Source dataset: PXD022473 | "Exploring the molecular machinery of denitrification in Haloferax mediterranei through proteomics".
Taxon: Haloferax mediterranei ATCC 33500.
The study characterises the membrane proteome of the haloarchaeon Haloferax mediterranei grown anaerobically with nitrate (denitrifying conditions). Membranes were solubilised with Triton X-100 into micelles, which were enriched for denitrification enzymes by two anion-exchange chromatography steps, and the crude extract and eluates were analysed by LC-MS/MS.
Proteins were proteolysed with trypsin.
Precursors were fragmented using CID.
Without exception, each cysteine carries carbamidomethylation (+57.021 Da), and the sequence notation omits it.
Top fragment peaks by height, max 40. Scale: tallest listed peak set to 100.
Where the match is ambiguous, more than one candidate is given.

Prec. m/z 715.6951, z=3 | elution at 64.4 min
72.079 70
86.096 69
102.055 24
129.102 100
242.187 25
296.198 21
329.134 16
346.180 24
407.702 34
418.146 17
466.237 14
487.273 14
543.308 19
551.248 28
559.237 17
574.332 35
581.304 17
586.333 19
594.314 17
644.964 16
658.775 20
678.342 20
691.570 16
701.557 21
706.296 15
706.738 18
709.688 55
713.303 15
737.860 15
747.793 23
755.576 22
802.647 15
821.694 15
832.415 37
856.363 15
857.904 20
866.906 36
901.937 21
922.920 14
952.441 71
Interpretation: IKTAEQEADDIVEEAEAKR
Match confidence: probable
Lower-ranked matches: none in contention
Modified residues: none
Monoisotopic mass: 2144.0597 Da
Explained intensity: 50%
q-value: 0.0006
Protein: ATP synthase subunit H (atpH, I3R1C5)
Location: 10-28
Observed mass: 2144.063 Da
Residues whose order the peaks leave open: I1-K2, A4-E5, E7-D10, A15-R19
Interpreted peaks: 72.079 is imm. V; 86.096 is imm. L/I; 102.055 is imm. E; 242.187 is b2+; 407.702 is y7-H2O++; 466.237 is y8++; 543.308 is b5+; 551.248 is b10++; 574.332 is y5+; 709.688 is precursor-H2O+++; 737.860 is y13++; 832.415 is y7+; 857.904 is y15-NH3++; 901.937 is y16++; 952.441 is y17++